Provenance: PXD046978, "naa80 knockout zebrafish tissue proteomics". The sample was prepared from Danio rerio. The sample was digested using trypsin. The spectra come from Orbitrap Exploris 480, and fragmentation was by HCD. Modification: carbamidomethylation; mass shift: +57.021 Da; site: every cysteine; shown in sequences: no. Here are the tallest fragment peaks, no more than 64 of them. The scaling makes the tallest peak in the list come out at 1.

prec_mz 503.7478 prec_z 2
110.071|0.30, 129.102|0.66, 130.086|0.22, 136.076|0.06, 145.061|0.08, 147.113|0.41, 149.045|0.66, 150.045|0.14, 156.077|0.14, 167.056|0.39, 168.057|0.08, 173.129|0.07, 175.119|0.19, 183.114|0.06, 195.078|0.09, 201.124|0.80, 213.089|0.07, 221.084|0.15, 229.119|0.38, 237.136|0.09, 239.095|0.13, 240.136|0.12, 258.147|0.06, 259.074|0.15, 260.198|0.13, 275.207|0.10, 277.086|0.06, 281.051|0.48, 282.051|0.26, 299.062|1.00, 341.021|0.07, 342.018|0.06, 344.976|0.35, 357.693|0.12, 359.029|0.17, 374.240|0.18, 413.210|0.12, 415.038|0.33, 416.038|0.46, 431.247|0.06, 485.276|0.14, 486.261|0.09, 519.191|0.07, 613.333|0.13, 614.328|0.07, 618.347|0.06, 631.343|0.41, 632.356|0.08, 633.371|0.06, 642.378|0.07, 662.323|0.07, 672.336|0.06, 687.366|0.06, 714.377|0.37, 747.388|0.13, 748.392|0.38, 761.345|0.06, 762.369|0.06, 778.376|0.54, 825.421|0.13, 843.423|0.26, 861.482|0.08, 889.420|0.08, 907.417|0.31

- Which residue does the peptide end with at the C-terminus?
  Lysine, K.

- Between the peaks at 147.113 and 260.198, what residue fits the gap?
  The two peaks differ by 113.085; this matches leucine or isoleucine (L/I), residue mass 113.084.

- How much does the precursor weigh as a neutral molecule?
  From (m/z − 1.00728) × 2 we get 1005.481 Da.

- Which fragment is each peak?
  y1 (147.113) | y2 (260.198) | y3 (374.240) | y5 (631.343) | y6 (778.376) | y7 (907.417) | b2 (229.119) | y1-H2O (129.102) | y1-NH3 (130.086) | y4-NH3 (485.276) | y5-H2O (613.333) | y6-CH4SO (714.377) | y6-NH3 (761.345) | y7-CH4SO (843.423) | a2 (201.124) | int. M[Oxidation]EQN (519.191)

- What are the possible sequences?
  VEM[Oxidation]EQNLK
Confidence in the match: confident

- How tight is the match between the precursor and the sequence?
  The m/z should be 503.7473 in theory, so the error is +0.9 ppm.